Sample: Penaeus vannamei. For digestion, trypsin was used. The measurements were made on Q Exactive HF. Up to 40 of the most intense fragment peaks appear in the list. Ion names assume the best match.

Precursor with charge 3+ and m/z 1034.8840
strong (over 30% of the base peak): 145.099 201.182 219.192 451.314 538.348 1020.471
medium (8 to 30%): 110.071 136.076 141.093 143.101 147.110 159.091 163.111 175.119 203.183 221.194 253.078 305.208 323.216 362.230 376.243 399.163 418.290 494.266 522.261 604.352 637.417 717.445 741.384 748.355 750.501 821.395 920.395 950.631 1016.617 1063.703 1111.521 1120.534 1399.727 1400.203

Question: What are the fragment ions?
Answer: y1 at 451.314; y2 at 538.348; y3 at 637.417; y4 at 750.501; y6 at 950.631; y7 at 1063.703; b1 at 362.230; b2 at 522.261; b4 at 748.355; b6 at 920.395; b8++ at 741.384; b9++ at 821.395; b12++ at 1020.471; b14++ at 1120.534; b14-H2O++ at 1111.521; a2 at 494.266; internal PWD at 399.163; imm. W at 159.091

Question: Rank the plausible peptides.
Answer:
* [iTRAQ8plex]-GC[Carbamidomethyl]PEGDK[iTRAQ8plex]EC[Carbamidomethyl]PWDISLLVSK[iTRAQ8plex] | 99%

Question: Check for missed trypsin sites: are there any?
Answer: 1 in total, after K7.